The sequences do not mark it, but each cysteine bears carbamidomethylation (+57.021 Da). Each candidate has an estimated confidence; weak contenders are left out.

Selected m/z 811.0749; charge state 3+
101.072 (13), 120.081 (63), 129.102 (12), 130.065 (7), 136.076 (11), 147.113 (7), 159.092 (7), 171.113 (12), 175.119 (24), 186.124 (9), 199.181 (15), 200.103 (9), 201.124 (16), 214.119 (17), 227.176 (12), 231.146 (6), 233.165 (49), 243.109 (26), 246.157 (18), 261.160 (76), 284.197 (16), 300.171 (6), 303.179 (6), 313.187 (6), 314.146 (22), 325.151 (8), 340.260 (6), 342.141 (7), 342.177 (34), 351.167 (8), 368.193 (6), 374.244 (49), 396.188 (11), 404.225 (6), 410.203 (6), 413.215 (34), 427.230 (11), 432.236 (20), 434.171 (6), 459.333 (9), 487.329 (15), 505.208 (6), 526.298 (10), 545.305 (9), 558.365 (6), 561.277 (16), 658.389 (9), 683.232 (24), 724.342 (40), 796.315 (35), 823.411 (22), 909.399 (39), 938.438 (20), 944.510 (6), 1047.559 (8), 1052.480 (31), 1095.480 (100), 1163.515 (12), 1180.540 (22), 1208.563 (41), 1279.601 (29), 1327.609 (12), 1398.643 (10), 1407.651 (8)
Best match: LFLIIANTM(+15.99)AFQNDVYEWAR
Estimated confidence: almost certain
Other contenders: -
Modifications: oxidation on M9
Formula: C113H167N27O31S
Theoretical neutral mass: 2430.2042 Da
Explained intensity: 50%
Bonds covered: 14 of 19
Species: Homo sapiens
Observed mass: 2430.203 Da
Stretches of unproven order: L1-F2, I5-M9
What each peak is:
261.160 b2
120.081 Imm-F
233.165 a2
374.244 b3
724.342 y5
1052.480 y8
243.109 internal QN
175.119 y1
1180.540 y9
823.411 y6
432.236 y3
938.438 y7
246.157 y2
561.277 y4
487.329 b4
199.181 internal LI-CO
101.072 Imm-Q
227.176 internal LI
1163.515 y9-NH3
1327.609 y10
136.076 Imm-Y
1398.643 y11
459.333 a4
159.092 Imm-W
434.171 internal ANTM(+15.99)
340.260 internal LII
505.208 internal FQND
Another precursor seems to contribute: IGLFGGAGVGKTVLIM(+15.99)ELINNVAK [z=3] - y1 147.113, b2 171.113, b3 284.197, b6 545.305, y6 658.389, y9 1047.559

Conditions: The sample: material: SDS-PAGE gel band of immunoprecipitate; treatment: immunoprecipitation with monoclonal antibody; extract: antibody pull-down, in-gel digest. Enzyme used for proteolysis: trypsin. Precursor fragmentation: HCD.